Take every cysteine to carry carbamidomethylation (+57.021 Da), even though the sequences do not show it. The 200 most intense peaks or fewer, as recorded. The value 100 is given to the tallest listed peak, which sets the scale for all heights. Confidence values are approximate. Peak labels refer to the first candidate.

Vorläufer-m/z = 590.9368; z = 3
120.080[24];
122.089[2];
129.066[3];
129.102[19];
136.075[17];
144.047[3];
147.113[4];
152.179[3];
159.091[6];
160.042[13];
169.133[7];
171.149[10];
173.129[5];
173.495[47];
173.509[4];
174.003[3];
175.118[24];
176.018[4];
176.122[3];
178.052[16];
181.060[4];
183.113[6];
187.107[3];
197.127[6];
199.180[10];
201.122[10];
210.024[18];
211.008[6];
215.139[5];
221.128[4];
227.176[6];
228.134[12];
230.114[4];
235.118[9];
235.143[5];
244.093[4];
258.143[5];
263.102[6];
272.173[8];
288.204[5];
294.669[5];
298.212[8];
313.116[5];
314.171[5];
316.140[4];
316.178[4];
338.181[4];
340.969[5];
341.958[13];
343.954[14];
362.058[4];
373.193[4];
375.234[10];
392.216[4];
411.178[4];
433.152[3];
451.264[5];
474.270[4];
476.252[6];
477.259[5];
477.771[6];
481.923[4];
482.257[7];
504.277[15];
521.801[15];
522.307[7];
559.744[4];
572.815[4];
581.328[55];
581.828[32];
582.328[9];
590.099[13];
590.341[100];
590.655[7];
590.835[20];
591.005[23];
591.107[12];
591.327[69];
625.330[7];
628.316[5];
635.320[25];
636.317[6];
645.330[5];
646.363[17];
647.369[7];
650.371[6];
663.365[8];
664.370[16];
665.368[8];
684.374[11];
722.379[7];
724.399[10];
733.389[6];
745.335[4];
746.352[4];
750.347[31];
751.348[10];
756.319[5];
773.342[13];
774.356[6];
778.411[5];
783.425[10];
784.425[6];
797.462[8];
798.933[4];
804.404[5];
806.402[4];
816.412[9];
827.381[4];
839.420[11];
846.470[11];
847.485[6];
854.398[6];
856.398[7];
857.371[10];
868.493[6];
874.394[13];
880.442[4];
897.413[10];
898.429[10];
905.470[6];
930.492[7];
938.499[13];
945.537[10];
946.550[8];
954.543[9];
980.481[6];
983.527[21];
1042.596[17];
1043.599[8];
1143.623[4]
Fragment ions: 120.08 (imm F), 175.12 (y1), 176.12 (y1 isotope), 230.11 (a2), 288.20 (y2), 375.23 (y3), 504.28 (y4), 559.74 (b9-H2O^2), 635.32 (y5), 750.35 (y6), 751.35 (y6 isotope), 756.32 (b6-NH3), 773.34 (b6), 857.37 (b7-NH3), 874.39 (b7), 897.41 (y7)
Interpretation: QERETETFDMESLR (near certain)
Modified residues: none
Calculated monoisotopic mass: 1769.7890 Da
Matched intensity: 15%
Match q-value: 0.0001
Organism: Mus musculus
Residues whose order the peaks leave open: Q1-E6
Apparently also in the isolation window: GAVVHYTILNNHIYR, charge 3, m/z 590.65; its peaks: 129.07 (b2), 228.13 (b3), 338.18 (y2), 451.26 (y3), 816.41 (y6), 954.54 (b9), 1143.62 (y9)

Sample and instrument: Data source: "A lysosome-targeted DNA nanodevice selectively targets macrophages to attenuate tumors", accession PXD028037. Organism of origin: Mus musculus. The digesting enzyme was trypsin. Instrument used: Orbitrap Fusion Lumos. Fragmentation used: HCD.